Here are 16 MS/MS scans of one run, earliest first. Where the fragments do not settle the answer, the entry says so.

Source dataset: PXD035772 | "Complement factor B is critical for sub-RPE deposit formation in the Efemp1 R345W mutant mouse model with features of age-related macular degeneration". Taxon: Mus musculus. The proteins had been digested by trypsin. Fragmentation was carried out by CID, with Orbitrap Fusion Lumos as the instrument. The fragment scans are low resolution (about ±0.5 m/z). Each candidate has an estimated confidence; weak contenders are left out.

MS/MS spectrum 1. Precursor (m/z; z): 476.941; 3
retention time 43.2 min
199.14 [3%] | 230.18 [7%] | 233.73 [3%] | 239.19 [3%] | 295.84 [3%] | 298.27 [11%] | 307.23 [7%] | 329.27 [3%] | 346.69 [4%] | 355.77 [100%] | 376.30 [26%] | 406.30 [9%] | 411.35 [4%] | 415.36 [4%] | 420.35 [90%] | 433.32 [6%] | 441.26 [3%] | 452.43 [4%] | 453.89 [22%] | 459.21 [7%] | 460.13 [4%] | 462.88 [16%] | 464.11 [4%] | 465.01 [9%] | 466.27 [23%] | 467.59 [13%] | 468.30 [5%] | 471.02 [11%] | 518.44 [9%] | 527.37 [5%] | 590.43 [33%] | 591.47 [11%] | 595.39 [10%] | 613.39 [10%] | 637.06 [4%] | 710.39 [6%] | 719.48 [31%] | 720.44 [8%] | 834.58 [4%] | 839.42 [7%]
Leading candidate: (+229.16)-VHEN(+0.98)EITK(+229.16) [near certain, 99%]
Organism: Mus musculus
Order not fixed by the main ion series: none
Ions assigned: [(233.73, "b2++"), (239.19, "y2++"), (295.84, "y3++"), (298.27, "b3++"), (329.27, "b1"), (346.69, "b4-H2O++"), (355.77, "b4++"), (376.30, "y1"), (411.35, "b5-H2O++"), (420.35, "b5++"), (466.27, "b2"), (471.02, "precursor-H2O+++"), (518.44, "b7-H2O++"), (527.37, "b7++"), (590.43, "y3"), (591.47, "y3 isotope"), (595.39, "b3"), (710.39, "b4"), (719.48, "y4"), (720.44, "y4 isotope"), (834.58, "y5"), (839.42, "b5")]

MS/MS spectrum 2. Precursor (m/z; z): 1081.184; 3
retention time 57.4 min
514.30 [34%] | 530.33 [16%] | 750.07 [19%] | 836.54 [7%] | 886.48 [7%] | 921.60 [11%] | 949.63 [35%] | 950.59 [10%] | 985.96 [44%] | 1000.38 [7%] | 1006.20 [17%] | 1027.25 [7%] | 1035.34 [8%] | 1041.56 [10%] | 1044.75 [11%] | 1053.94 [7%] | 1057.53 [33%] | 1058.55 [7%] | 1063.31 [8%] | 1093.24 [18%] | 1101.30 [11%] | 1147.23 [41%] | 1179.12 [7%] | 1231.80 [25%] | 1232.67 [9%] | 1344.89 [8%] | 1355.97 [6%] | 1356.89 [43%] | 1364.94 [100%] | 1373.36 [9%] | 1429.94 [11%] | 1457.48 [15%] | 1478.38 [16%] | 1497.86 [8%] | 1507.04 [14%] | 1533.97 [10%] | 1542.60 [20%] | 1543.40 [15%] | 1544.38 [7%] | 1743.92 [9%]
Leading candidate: (+229.16)-GPP(+15.99)GPQGLPGQPGTAGEP(+15.99)GRDGNP(+15.99)GSDGQPGR [long shot, 20%]; alternatively (+229.16)-GPP(+15.99)GPQGLPGQPGTAGEP(+15.99)GRDGNPGSDGQP(+15.99)GR [long shot, 10%]
The fragments leave the site open.
Ions assigned (first sequence): [(514.30, "y5"), (750.07, "y15++"), (836.54, "b7"), (886.48, "y9"), (921.60, "a8"), (949.63, "b8"), (950.59, "b8 isotope"), (985.96, "y31+++"), (1000.38, "y10"), (1006.20, "y21++"), (1057.53, "y11"), (1058.55, "y11 isotope"), (1093.24, "b21++"), (1147.23, "y24++"), (1231.80, "b11"), (1232.67, "b11 isotope"), (1344.89, "y28++"), (1364.94, "b27++"), (1373.36, "y29++"), (1429.94, "y30++"), (1457.48, "b29++"), (1478.38, "y31++"), (1743.92, "b17")]

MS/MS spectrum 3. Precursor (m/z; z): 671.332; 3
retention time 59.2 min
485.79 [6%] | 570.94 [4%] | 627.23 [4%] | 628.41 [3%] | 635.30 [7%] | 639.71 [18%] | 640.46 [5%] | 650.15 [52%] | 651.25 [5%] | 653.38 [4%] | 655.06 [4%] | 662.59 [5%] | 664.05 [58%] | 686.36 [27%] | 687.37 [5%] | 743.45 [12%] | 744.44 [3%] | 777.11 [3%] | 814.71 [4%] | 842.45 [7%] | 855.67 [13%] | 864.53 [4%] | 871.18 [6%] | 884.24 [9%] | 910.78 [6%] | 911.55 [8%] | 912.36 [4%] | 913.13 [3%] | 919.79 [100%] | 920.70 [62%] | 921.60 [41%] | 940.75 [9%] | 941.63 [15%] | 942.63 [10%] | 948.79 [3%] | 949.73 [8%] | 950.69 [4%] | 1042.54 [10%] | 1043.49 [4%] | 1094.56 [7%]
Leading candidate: (+229.16)-GP(+15.99)NGDAGRP(+15.99)GEP(+15.99)GLMGPR [toss-up, 60%]; alternatively (+229.16)-GP(+15.99)NGDAGRP(+15.99)GEPGLM(+15.99)GPR [long shot, 5%]
The fragments leave the site open.
Ions assigned (first sequence): [(485.79, "b8++"), (570.94, "b10++"), (635.30, "b11++"), (664.05, "y13++"), (686.36, "b5"), (687.37, "b5 isotope"), (743.45, "y7"), (744.44, "y7 isotope"), (777.11, "b14++"), (842.45, "b15++"), (871.18, "b16++"), (919.79, "b17++"), (1042.54, "y10"), (1043.49, "y10 isotope")]

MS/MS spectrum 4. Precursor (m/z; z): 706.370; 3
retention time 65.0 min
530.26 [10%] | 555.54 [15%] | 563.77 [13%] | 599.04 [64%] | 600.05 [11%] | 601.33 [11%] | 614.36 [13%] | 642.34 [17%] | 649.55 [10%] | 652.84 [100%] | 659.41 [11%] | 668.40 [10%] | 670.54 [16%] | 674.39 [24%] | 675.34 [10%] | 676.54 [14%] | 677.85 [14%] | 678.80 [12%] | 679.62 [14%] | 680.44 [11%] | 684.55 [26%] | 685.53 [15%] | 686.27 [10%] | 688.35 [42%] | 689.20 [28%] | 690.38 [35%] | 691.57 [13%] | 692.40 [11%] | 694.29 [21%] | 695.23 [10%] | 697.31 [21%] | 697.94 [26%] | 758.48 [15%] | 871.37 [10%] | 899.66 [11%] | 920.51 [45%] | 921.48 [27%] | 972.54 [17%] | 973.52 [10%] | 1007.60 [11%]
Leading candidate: (+229.16)-QGDLDITHSPSSGSEK(+229.16) picked at isotope +1 [near certain, 99%]
Organism: Mus musculus
Order not fixed by the main ion series: Q1-D3, L4-D5, I6-T7, P10-S12, G13-K16
Ions assigned: [(530.26, "b3"), (555.54, "b8++"), (599.04, "b9++"), (649.55, "y4"), (758.48, "b5"), (920.51, "y7"), (921.48, "y7 isotope"), (972.54, "b7"), (973.52, "b7 isotope"), (1007.60, "y8")]

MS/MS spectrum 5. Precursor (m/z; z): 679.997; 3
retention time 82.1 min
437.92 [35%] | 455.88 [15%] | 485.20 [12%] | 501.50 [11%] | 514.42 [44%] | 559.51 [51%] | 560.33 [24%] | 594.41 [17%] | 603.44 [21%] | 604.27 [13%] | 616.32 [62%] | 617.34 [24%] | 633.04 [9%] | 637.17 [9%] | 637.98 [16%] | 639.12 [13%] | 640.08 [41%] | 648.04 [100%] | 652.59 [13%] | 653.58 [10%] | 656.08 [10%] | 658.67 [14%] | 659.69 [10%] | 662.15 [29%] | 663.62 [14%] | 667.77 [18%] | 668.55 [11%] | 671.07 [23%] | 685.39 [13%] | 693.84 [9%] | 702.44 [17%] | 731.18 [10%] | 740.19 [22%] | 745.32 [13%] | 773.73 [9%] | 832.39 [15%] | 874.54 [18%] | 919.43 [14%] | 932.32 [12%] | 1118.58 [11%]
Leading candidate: (+229.16)-NLEVSSC(+57.02)VSSEGPSEAR picked at isotope +1 [very likely, 90%]
Organism: Mus musculus
Order not fixed by the main ion series: N1-V4, S5-V8, P13-R17
Ions assigned: [(559.51, "b8++ or y5"), (594.41, "b9-H2O++"), (603.44, "b9++"), (616.32, "y6"), (617.34, "y6 isotope"), (637.98, "b10-H2O++"), (685.39, "b4"), (702.44, "b11-H2O++"), (740.19, "b12++"), (745.32, "y7"), (832.39, "y8"), (919.43, "y9"), (1118.58, "b8")]

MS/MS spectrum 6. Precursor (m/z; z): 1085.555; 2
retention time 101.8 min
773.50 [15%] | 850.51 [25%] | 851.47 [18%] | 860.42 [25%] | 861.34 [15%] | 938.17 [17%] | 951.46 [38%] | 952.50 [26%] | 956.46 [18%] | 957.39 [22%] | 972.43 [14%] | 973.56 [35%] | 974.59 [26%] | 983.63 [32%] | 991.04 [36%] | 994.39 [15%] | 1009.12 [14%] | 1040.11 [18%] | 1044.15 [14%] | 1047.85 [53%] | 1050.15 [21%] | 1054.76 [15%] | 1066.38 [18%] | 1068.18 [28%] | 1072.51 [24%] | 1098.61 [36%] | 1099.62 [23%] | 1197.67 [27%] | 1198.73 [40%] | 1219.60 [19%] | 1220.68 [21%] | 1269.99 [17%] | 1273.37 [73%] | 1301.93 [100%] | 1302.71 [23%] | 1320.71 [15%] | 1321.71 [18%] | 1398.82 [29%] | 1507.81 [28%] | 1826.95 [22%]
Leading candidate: (+229.16)-N(+0.98)GENQSIVFTGESGSGK(+229.16) [toss-up, 50%]; alternatively (+229.16)-NGEN(+0.98)QSIVFTGESGSGK(+229.16) [long shot, 20%]; alternatively (+229.16)-NGENQ(+0.98)SIVFTGESGSGK(+229.16) [long shot, 10%]
The fragments leave the site open.
Ions assigned (first sequence): [(773.50, "b5"), (850.51, "y7"), (860.42, "b6"), (861.34, "b6 isotope"), (951.46, "y8"), (952.50, "y8 isotope"), (956.46, "b7-NH3"), (973.56, "b7"), (974.59, "b7 isotope"), (1072.51, "b8"), (1098.61, "y9"), (1099.62, "y9 isotope"), (1197.67, "y10"), (1219.60, "b9"), (1320.71, "b10"), (1507.81, "y13-H2O")]

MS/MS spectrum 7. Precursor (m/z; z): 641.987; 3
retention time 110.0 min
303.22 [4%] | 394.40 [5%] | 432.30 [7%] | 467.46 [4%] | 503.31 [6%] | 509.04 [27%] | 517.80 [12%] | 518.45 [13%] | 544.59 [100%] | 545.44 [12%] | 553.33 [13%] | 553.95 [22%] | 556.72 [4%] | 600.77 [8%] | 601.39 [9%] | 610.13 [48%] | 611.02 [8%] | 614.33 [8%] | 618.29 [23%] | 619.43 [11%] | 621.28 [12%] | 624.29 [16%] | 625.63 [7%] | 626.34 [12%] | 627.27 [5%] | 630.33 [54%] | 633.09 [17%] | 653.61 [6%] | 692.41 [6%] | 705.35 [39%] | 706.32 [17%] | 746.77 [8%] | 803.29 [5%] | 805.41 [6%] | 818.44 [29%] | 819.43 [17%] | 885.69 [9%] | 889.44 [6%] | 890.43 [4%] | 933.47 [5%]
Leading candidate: (+229.16)-QC(+57.02)SSLQTAISDAEQR picked at isotope +1 [near certain, 99%]
Organism: Mus musculus
Order not fixed by the main ion series: Q1-S4, Q14-R15
Ions assigned: [(303.22, "y2"), (432.30, "y3"), (503.31, "y4"), (509.04, "b7-H2O++"), (517.80, "b7++"), (544.59, "b8-H2O++"), (553.33, "b8++"), (600.77, "b9-H2O++"), (610.13, "b9++"), (618.29, "y5"), (619.43, "y5 isotope"), (692.41, "b4"), (705.35, "y6"), (706.32, "y6 isotope"), (746.77, "b12++"), (805.41, "b5"), (818.44, "y7"), (819.43, "y7 isotope"), (889.44, "y8"), (890.43, "y8 isotope"), (933.47, "b6")]

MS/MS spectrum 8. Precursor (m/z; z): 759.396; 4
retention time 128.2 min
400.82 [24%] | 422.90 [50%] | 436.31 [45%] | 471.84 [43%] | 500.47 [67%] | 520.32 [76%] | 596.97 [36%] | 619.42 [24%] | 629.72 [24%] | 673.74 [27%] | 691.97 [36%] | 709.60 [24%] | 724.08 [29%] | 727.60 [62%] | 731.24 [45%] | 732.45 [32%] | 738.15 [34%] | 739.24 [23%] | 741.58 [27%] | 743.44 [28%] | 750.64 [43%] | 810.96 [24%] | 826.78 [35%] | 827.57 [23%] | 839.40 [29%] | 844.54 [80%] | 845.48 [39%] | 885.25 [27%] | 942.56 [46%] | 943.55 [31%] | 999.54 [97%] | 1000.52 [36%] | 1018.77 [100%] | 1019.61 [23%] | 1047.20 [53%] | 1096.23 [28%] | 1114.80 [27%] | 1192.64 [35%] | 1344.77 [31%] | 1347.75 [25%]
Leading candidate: (+229.16)-GNDGAVGAAGPP(+15.99)GPTGPTGPP(+15.99)GFP(+15.99)GAVGAK(+229.16) [long shot, 30%]
Ions assigned: [(400.82, "b7++"), (422.90, "y7++"), (724.08, "b15-H2O++"), (743.44, "b6"), (844.54, "y7"), (845.48, "y7 isotope"), (885.25, "y17++"), (942.56, "b9"), (943.55, "b9 isotope"), (999.54, "b10"), (1000.52, "b10 isotope"), (1018.77, "y20++"), (1047.20, "y21++"), (1096.23, "b23++")]

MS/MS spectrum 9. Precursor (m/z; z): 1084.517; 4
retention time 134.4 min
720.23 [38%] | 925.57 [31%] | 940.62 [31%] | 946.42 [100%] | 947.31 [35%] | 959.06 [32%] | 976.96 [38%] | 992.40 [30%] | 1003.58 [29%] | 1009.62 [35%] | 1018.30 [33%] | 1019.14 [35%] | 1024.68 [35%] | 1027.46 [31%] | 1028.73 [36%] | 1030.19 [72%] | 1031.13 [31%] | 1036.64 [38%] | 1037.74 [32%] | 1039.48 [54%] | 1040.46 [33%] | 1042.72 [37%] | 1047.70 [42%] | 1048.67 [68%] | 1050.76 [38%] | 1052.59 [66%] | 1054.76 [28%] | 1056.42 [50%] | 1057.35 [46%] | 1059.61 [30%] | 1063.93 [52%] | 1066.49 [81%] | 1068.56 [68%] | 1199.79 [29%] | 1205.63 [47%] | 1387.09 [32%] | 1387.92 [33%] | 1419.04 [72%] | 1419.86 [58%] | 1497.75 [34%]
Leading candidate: unknown

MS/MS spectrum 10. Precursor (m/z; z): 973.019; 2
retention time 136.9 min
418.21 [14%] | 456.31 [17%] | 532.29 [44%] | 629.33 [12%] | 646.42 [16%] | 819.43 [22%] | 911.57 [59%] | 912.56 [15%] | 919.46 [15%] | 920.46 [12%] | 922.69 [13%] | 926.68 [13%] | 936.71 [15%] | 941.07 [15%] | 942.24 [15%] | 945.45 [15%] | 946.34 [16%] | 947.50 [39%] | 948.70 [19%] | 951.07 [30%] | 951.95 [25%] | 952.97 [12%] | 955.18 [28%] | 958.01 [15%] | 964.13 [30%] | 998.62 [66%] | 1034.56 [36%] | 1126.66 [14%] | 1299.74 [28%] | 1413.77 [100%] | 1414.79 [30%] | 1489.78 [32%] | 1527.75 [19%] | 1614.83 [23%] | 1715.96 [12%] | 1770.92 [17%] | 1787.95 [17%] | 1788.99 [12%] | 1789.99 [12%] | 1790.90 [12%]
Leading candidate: (+229.16)-TSNPW(+3.99)QSPSGTLPALR [very likely, 90%]
Organism: Mus musculus
Order not fixed by the main ion series: P8-L12, P13-L15
Ions assigned: [(418.21, "b2"), (456.31, "y4"), (532.29, "b3"), (629.33, "b4"), (819.43, "b5"), (911.57, "y9"), (912.56, "y9 isotope"), (919.46, "a6"), (947.50, "b6"), (964.13, "precursor-H2O++"), (998.62, "y10"), (1034.56, "b7"), (1126.66, "y11"), (1299.74, "y12-NH3"), (1413.77, "y13"), (1414.79, "y13 isotope"), (1489.78, "b12"), (1527.75, "y14"), (1614.83, "y15"), (1770.92, "b15")]

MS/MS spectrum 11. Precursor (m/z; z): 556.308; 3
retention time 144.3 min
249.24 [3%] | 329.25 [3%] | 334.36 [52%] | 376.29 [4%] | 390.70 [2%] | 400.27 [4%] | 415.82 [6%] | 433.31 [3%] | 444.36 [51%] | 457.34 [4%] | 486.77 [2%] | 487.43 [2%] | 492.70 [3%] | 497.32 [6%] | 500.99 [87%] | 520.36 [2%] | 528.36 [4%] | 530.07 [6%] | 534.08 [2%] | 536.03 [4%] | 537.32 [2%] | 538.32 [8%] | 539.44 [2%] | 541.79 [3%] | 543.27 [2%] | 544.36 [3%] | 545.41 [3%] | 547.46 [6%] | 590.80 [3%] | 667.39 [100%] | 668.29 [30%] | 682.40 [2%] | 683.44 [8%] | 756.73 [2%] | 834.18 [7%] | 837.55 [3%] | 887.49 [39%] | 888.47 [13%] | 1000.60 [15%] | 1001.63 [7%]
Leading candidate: (+229.16)-GLPGEFGLP(+15.99)GPAGPR [likely, 75%]
Ions assigned: [(329.25, "y3"), (334.36, "y7++"), (390.70, "y8++"), (444.36, "b7++"), (492.70, "y10++"), (500.99, "b8++"), (667.39, "y7"), (668.29, "y7 isotope"), (683.44, "b5"), (837.55, "y9"), (887.49, "b7"), (888.47, "b7 isotope"), (1000.60, "b8"), (1001.63, "b8 isotope")]

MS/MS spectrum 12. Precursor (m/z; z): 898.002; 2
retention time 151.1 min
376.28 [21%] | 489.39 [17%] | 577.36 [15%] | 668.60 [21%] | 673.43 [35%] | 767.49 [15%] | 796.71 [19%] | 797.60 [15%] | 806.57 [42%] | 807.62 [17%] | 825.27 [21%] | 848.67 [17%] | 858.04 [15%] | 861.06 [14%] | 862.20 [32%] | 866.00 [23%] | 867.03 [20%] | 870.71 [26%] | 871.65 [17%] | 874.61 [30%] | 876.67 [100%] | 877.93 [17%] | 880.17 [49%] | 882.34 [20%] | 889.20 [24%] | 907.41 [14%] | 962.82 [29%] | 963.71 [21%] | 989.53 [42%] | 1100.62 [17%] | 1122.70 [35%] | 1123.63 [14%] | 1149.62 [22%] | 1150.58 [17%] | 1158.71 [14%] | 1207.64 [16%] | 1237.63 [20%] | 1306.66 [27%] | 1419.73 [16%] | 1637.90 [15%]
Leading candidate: (+229.16)-SGALN(+0.98)SNDAFVLK(+229.16) [very likely, 95%]
Organism: Mus musculus
Order not fixed by the main ion series: S1-L4, S6-N7, A9-F10
Ions assigned: [(376.28, "y1"), (489.39, "y2"), (673.43, "b5"), (806.57, "y5"), (807.62, "y5 isotope"), (874.61, "b7"), (889.20, "precursor-H2O++"), (989.53, "b8"), (1122.70, "y8"), (1123.63, "y8 isotope"), (1207.64, "b10"), (1237.63, "y9"), (1306.66, "b11"), (1419.73, "b12")]

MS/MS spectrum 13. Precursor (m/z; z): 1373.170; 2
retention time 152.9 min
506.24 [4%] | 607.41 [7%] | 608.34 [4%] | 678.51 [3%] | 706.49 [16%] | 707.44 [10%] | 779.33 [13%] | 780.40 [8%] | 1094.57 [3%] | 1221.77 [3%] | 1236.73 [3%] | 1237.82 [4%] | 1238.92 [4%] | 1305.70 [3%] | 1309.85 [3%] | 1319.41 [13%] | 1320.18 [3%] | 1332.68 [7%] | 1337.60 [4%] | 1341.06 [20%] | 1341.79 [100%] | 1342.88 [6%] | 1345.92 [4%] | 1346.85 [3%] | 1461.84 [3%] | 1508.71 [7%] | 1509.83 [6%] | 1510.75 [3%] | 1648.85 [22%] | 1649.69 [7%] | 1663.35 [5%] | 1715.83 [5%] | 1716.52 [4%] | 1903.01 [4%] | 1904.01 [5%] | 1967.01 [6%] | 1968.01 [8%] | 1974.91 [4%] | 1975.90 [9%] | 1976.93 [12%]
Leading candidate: (+229.16)-ITYVPM(+15.99)TGGAPSMVTVDGTDTETR picked at isotope +1 [likely, 65%]; alternatively (+229.16)-ITYVP(+15.99)MTGGAPSMVTVDGTDTETR picked at isotope +1 [long shot, 20%]
The fragments leave the site open.
Organism: Mus musculus
Ions assigned (first sequence): [(506.24, "y4"), (607.41, "b3"), (678.51, "a4"), (706.49, "b4"), (779.33, "y7"), (780.40, "y7 isotope"), (1094.57, "y10"), (1236.73, "b10"), (1305.70, "a11"), (1508.71, "y14"), (1509.83, "y14 isotope")]

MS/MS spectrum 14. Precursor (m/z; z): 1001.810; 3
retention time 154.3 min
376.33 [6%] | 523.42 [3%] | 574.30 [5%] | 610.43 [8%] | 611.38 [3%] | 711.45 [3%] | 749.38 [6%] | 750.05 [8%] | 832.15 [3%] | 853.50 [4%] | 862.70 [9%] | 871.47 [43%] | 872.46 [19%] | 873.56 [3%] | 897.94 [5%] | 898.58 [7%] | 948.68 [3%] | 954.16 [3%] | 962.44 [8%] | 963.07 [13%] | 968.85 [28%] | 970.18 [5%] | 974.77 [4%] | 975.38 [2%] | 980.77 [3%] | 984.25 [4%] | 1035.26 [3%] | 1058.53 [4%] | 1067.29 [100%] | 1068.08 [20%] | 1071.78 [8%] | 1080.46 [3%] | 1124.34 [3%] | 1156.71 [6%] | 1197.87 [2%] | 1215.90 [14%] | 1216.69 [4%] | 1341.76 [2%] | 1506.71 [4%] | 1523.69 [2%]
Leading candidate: (+229.16)-DDNPSLPPFERPEAEAM(+15.99)C(+47.98)TSFK(+229.16) [very likely, 90%]
Organism: Mus musculus
Order not fixed by the main ion series: D1-N3, P4-L6, F9-E10, P12-E13, A16-M17
Ions assigned: [(376.33, "y1"), (523.42, "y2"), (574.30, "b3"), (610.43, "y3"), (611.38, "y3 isotope"), (711.45, "y4"), (832.15, "y12++"), (862.70, "b13++"), (871.47, "b6"), (872.46, "b6 isotope"), (897.94, "b14++"), (962.44, "b15++"), (970.18, "y14++"), (1067.29, "y16++"), (1071.78, "b17++"), (1080.46, "y7"), (1197.87, "b19++"), (1215.90, "y19++"), (1341.76, "b10"), (1506.71, "y11")]

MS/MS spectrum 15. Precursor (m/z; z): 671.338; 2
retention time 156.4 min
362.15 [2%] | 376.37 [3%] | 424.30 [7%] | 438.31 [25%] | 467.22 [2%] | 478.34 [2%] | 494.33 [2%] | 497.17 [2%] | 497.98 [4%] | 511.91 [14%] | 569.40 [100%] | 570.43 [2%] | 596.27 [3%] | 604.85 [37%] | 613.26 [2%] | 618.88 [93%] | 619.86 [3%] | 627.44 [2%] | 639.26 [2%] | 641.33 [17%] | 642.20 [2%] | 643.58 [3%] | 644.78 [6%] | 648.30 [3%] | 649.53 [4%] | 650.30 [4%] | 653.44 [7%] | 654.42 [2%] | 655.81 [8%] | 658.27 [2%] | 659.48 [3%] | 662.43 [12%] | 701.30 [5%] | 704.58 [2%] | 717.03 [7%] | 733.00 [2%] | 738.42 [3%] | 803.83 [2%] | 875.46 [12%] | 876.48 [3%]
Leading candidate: (+229.16)-TYFPHFDVS [near certain, 99%]
Order not fixed by the main ion series: T1-F3
Ions assigned: [(438.31, "b5++"), (511.91, "b6++"), (569.40, "b7++"), (618.88, "b8++"), (641.33, "b3"), (642.20, "b3 isotope"), (662.43, "precursor-H2O++"), (701.30, "y6"), (738.42, "b4"), (875.46, "b5"), (876.48, "b5 isotope")]

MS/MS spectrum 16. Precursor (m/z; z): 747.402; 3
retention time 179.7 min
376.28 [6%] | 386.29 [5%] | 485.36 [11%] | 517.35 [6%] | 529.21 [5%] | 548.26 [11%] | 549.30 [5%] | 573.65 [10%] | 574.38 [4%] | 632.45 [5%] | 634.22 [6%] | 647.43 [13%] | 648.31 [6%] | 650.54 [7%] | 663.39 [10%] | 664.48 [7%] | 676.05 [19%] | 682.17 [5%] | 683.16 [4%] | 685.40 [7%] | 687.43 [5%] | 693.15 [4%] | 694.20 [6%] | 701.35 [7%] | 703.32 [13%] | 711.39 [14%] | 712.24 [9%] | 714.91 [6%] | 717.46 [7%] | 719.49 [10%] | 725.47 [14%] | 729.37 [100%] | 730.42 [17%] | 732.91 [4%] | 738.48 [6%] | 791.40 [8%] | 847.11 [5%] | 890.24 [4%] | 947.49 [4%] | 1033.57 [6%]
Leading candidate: (+229.16)-NVDGTAFVIFGVQDGDK(+229.16) [very likely, 90%]
Organism: Mus musculus
Order not fixed by the main ion series: N1-V8, G15-D16
Ions assigned: [(376.28, "y1"), (517.35, "b8++"), (548.26, "y3 or y8++"), (573.65, "b9++"), (647.43, "b10++"), (663.39, "y4"), (676.05, "b11++"), (725.47, "b12++"), (791.40, "y5"), (847.11, "b14++"), (947.49, "y7"), (1033.57, "b8")]